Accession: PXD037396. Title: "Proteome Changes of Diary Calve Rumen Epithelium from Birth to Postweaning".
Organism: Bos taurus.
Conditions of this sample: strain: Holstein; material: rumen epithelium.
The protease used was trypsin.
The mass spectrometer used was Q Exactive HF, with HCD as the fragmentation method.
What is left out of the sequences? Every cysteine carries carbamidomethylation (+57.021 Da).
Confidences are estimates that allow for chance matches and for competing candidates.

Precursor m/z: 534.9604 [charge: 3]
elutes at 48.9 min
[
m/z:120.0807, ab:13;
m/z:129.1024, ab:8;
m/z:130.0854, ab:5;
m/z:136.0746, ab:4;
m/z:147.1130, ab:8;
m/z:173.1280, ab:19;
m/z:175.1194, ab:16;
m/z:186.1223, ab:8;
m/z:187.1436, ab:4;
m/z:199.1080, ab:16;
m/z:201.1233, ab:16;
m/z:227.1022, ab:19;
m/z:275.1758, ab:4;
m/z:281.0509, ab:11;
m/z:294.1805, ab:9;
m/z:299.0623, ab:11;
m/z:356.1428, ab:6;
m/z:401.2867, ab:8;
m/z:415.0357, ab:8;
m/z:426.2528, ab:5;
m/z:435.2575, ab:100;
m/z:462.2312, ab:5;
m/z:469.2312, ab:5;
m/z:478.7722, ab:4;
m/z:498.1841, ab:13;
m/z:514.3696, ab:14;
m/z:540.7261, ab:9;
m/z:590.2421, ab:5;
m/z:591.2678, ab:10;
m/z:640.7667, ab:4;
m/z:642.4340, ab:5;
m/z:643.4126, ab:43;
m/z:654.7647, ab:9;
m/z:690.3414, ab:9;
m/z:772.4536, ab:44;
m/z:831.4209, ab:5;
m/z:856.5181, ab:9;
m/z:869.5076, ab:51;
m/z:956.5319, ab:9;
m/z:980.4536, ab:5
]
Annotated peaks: y1 +R 175.1194, y4 +ASE 462.2312, y5 +E 591.2678, y6 +V 690.3414
Call: QVVTAVTTLVEASER
Match confidence: high
Matched intensity: 7% | Bonds covered: 4 of 14 | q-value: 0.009 | From protein: Epiplakin 1 (EPPK1, A0A3Q1LMV9) | Species: Bos taurus | Precursor neutral mass: 1601.859 Da
Further peaks fit a co-eluting peptide: LSPEELLLR, 2+, precursor 535.32. Ions: b2 201.1233, y3 401.2867, y4 514.3696, y5 643.4126, y6 772.4536, y7 869.5076